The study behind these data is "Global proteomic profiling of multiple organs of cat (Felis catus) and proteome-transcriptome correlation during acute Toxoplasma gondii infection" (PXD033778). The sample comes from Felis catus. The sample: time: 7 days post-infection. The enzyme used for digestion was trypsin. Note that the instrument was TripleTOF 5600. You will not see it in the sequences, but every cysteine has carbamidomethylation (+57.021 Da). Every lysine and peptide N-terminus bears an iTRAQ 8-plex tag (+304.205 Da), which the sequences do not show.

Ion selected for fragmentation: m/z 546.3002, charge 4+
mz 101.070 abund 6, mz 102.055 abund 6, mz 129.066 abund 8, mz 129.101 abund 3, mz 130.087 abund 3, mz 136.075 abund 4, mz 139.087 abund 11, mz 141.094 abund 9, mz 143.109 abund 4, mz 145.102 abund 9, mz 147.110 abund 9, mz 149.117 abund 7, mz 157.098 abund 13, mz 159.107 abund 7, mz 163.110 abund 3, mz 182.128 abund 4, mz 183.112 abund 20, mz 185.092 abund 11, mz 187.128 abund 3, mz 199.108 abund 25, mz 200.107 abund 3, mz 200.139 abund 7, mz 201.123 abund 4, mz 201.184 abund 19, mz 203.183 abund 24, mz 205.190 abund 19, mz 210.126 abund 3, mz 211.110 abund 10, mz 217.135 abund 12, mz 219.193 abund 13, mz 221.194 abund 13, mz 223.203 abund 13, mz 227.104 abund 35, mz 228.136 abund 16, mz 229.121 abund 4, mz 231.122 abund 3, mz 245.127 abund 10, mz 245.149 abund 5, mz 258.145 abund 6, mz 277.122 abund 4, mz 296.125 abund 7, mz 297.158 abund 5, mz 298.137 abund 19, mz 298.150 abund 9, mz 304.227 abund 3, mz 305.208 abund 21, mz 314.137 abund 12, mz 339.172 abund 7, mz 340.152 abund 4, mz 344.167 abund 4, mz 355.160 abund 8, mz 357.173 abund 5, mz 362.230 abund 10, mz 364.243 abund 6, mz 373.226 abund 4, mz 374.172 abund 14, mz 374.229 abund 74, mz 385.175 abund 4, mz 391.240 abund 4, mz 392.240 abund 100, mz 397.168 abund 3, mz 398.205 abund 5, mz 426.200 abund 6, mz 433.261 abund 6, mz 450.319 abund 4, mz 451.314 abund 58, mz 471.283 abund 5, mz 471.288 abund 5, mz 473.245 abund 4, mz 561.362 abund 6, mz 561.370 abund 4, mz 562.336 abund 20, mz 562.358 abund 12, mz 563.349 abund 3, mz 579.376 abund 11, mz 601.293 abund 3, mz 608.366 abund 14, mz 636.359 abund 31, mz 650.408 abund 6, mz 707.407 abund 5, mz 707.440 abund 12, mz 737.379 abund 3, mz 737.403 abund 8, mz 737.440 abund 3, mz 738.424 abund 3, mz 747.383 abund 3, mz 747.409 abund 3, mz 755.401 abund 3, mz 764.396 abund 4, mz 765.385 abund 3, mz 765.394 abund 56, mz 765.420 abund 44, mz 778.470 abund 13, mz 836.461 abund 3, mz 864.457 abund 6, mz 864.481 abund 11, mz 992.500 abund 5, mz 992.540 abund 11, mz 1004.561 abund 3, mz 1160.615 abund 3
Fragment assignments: Q immonium (101.070) | E immonium (102.055) | int(PEA) (298.137) | int(PEAG) (355.160) | int(EVQ) (357.173) | a1+ (364.243) | int(PFE) (374.172) | b1+ (392.240) | int(PEAGA) (426.200) | y1+ (451.314) | b2-H2O+ (471.288) | y2-H2O+ (561.362) | y2-NH3+ (562.358) | y2+ (579.376) | int(PFEVQ) (601.293) | a3+ (608.366) | b3+ (636.359) | y3+ (650.408) | y4+ (707.440) | b4-H2O+ (747.409) | b4+ (765.420) | y5+ (778.470) | b5+ (864.481) | b6+ (992.540) | y7+ (1004.561) | b8-H2O+ (1160.615)
Top candidate: SPFEVQVSPEAGAQK, high, 99%
Mods: only the fixed ones; Matched intensity: 37%; Backbone bonds with an ion: 11 of 14; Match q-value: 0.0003; Source protein: Calponin-homology (CH) domain-containing protein (FLNC, A0ABI7X0H7); Protein positions: 581-595; Species: Felis catus; Measured neutral mass: 2181.172 Da